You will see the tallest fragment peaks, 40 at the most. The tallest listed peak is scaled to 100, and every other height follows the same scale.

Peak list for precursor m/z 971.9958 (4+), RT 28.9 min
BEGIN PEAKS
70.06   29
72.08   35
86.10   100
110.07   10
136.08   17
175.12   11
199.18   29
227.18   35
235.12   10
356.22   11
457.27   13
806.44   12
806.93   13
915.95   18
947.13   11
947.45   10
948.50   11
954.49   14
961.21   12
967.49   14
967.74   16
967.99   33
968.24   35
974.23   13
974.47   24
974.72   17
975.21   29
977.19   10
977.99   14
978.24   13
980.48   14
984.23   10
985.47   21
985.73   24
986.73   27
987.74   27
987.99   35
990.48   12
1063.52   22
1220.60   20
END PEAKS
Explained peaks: 175.12 is y(1) +R, 806.44 is y(13)++, 1063.52 is y(17)++, 227.18 is b(2) +II, 356.22 is b(3) +E, 457.27 is b(4) +T, 199.18 is a(2), 967.49 is precursor-H2O++++, 967.74 is precursor-NH3++++, 72.08 is imm V, 86.10 is imm L/I, 110.07 is imm H, 136.08 is imm Y, 806.93 is y(13)++ M+1, 967.99 is precursor-NH3++++ M+1, 968.24 is precursor-NH3++++ M+2
Top candidate: IIETLQHIVLNNQQDFHDDVSYRFLEVVQLCR
Est. probability: 60%
Precursor neutral mass: 3883.954 Da

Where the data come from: Digestion was done with trypsin. Fragmentation technique: CID.